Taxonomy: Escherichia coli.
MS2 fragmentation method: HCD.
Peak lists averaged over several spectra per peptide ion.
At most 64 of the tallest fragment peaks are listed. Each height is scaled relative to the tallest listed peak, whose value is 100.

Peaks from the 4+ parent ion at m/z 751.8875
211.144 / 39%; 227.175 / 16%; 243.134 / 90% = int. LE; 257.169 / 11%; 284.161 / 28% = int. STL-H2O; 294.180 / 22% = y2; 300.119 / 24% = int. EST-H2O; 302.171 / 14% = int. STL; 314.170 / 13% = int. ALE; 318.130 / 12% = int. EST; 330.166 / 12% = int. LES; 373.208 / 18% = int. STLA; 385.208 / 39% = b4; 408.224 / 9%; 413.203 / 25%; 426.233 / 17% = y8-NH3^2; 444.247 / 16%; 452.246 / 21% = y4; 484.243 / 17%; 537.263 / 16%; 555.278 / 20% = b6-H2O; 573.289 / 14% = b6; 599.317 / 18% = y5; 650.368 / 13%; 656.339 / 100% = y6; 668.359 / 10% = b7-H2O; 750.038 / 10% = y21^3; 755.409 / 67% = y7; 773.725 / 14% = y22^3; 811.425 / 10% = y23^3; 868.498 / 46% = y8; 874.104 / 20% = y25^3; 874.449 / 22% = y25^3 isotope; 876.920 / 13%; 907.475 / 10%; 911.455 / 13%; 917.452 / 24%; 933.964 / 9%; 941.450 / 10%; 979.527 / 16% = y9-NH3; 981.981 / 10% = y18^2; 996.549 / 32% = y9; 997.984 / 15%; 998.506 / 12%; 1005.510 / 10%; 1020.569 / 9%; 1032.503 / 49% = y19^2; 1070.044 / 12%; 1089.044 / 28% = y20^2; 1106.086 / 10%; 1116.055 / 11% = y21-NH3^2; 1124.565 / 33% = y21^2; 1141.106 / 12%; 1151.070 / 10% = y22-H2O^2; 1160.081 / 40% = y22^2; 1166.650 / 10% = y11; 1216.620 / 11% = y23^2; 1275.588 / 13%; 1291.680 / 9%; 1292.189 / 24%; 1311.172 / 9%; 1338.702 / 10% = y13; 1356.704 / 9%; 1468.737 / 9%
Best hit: AALESTLAAITESLKEGDAVQLVGFGTFK and a potassium ion in place of a proton (+37.956 Da), position not fixed by the fragments
Est. probability: 0.99